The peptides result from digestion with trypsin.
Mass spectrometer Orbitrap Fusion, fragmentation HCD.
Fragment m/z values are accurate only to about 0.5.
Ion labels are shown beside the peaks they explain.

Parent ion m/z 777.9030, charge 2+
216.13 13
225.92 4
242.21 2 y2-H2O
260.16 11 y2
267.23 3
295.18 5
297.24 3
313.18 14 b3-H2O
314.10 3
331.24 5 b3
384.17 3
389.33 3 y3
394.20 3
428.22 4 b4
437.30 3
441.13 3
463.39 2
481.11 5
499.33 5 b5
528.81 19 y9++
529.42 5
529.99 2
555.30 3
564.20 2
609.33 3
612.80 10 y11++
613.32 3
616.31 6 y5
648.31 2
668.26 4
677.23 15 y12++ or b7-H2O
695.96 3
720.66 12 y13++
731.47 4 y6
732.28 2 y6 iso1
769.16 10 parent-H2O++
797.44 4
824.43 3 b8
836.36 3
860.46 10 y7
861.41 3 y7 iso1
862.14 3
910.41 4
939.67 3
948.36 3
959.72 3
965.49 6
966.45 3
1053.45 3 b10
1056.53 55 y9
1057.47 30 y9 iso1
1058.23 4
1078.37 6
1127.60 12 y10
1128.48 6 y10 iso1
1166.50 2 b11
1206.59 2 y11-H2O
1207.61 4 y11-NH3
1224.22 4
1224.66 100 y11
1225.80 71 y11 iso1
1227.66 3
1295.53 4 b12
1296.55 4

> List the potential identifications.
- DSKPAPVEDNLELK (99%)

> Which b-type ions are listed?
b3, b4, b5, b8, b10, b11 and b12.

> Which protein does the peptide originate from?
Splicing factor Cactin (CTN, F4I2J8), residues 549 to 562 (shared; other genes: 2).